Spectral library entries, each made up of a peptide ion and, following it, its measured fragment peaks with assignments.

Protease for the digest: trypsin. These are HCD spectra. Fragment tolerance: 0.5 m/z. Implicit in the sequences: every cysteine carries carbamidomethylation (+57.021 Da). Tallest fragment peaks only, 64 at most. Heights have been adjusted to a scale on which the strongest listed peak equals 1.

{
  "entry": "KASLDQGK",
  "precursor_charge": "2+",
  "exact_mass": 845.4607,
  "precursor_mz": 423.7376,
  "data": {"110.12": 0.13,"128.14": 0.08,"129.05": [1.00, "y1-H2O"],"130.09": 0.21,"136.12": 0.50,"137.11": 0.11,"147.14": [0.18, "y1"],"175.08": 0.09,"204.16": [0.13, "y2"],"215.26": [0.08, "y4-H2O²⁺"],"225.02": 0.08,"226.06": 0.09,"227.13": 0.10,"232.67": 0.09,"243.14": 0.11,"256.12": 0.10,"284.58": 0.13,"285.22": 0.14,"290.00": 0.08,"296.80": 0.13,"306.87": 0.08,"309.18": 0.11,"310.05": 0.08,"313.06": 0.09,"315.24": 0.11,"328.02": 0.09,"332.13": [0.26, "y3"],"337.28": 0.12,"343.06": 0.15,"354.13": 0.08,"356.10": 0.09,"359.93": 0.17,"363.07": 0.08,"364.09": 0.11,"366.99": 0.15,"371.35": 0.08,"373.72": 0.15,"374.99": 0.09,"380.05": 0.12,"383.15": [0.14, "b4-NH3"],"391.50": 0.10,"392.40": 0.08,"401.12": 0.09,"405.38": 0.10,"406.18": 0.29,"409.04": 0.12,"412.11": 0.12,"414.13": 0.18,"414.76": [0.42, "precursor-H2O²⁺"],"415.43": 0.88,"418.35": 0.15,"428.10": 0.15,"429.18": 0.08,"447.26": [0.14, "y4"],"451.26": 0.10,"492.21": 0.09,"501.01": 0.27,"515.17": [0.18, "b5"],"517.98": 0.08,"647.20": [0.34, "y6"],"648.45": 0.08,"700.28": 0.08,"718.28": [0.48, "y7"],"719.35": [0.12, "y7 isotope"]}
}
Confidence in the match: confident

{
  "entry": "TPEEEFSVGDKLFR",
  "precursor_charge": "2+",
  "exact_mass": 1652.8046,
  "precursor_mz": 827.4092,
  "data": {"171.17": [0.19, "a2"],"175.24": [0.15, "y1"],"199.16": [0.23, "b2"],"227.22": 0.11,"241.15": 0.04,"259.10": 0.04,"310.15": [0.08, "b3-H2O"],"322.21": [0.07, "y2"],"328.12": [0.16, "b3"],"356.21": 0.11,"406.09": 0.04,"429.20": [0.05, "a4"],"435.26": [0.10, "y3"],"439.19": [0.05, "b4-H2O"],"457.18": [0.20, "b4"],"458.14": [0.05, "b4 isotope"],"485.20": 0.12,"558.15": [0.06, "a5"],"563.33": [0.33, "y4"],"564.30": [0.08, "y4 isotope"],"568.14": [0.06, "b5-H2O"],"586.16": [0.25, "b5"],"587.18": [0.06, "b5 isotope"],"599.40": [0.07, "y10²⁺"],"604.22": 0.03,"632.19": 0.06,"654.98": 0.04,"663.94": [0.15, "y11²⁺"],"678.37": [0.07, "y5"],"701.21": 0.03,"705.26": [0.07, "a6"],"715.16": [0.08, "b6-H2O"],"719.30": [0.10, "y12-H2O²⁺"],"720.01": 0.07,"728.57": [0.27, "y12²⁺"],"733.26": [0.09, "b6"],"734.32": [0.06, "b6 isotope"],"735.37": [0.49, "y6"],"736.43": [0.17, "y6 isotope"],"759.07": 0.06,"767.87": [0.05, "y13-H2O²⁺"],"768.55": 0.06,"773.49": 0.08,"777.07": [1.00, "y13²⁺"],"778.32": 0.10,"788.00": 0.04,"796.10": 0.09,"797.03": 0.04,"802.29": [0.06, "b7-H2O"],"805.59": 0.53,"809.37": 0.08,"809.98": 0.07,"818.62": [0.50, "precursor-H2O²⁺"],"819.46": 0.07,"820.25": 0.05,"834.40": [0.22, "y7"],"835.39": [0.08, "y7 isotope"],"901.37": [0.06, "b8-H2O"],"921.49": [0.52, "y8"],"922.44": [0.20, "y8 isotope"],"1068.47": [0.04, "y9"],"1197.49": [0.05, "y10"],"1326.65": [0.05, "y11"],"1455.66": [0.04, "y12"]}
}
Confidence in the match: confident